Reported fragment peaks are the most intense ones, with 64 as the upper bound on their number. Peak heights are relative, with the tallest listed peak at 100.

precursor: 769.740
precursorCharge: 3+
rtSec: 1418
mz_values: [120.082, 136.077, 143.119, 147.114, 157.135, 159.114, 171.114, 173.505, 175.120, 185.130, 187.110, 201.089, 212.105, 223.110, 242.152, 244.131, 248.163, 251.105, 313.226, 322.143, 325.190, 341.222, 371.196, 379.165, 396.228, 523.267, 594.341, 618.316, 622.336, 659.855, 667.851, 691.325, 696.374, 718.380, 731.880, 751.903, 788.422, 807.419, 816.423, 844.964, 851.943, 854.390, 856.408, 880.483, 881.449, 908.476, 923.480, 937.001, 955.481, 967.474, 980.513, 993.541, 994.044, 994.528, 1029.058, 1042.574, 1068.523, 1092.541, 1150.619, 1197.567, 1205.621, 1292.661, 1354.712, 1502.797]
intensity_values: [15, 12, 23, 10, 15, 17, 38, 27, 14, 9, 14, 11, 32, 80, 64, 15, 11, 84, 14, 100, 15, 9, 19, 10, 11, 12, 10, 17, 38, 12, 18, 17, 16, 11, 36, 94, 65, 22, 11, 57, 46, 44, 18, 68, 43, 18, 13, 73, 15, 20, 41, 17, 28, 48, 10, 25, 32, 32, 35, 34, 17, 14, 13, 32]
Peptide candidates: {"SYAIGIAEPLSLHVDTYGTATK": 0.99}
Mods: none
Chemical formula: C104H163N25O34
Calculated monoisotopic mass: 2306.1794 Da
Explained intensity: 49%
Measured neutral mass: 2306.198 Da
Termini: one end was not made by the enzyme
Residues the ladder does not order: S1-Y2, G5-I6, P9-L10, T16-A20
Explained peaks:
136.077	imm(Y)
143.119	IG-CO internal
147.114	y1
157.135	AI-CO internal
171.114	IG internal
185.130	AI internal
201.089	AE internal
223.110	a2
242.152	AIG internal
248.163	y2
251.105	b2
322.143	b3
371.196	y7(2+)
751.903	y14(2+)
807.419	y15-H2O(2+)
816.423	y15(2+)
851.943	y16(2+)
856.408	y8
937.001	y18(2+)
955.481	y9
993.541	y19(2+)
994.044	y19(2+)+i
1029.058	y20(2+)
1092.541	y10
1205.621	y11
1292.661	y12
1502.797	y14

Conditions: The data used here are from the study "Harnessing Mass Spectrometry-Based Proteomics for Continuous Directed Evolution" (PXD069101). Taxonomy: Saccharomyces cerevisiae. The sample: method: nano C18 LC, Orbitrap Fusion DDA, label-free. Digest: trypsin. Fragmentation used: HCD.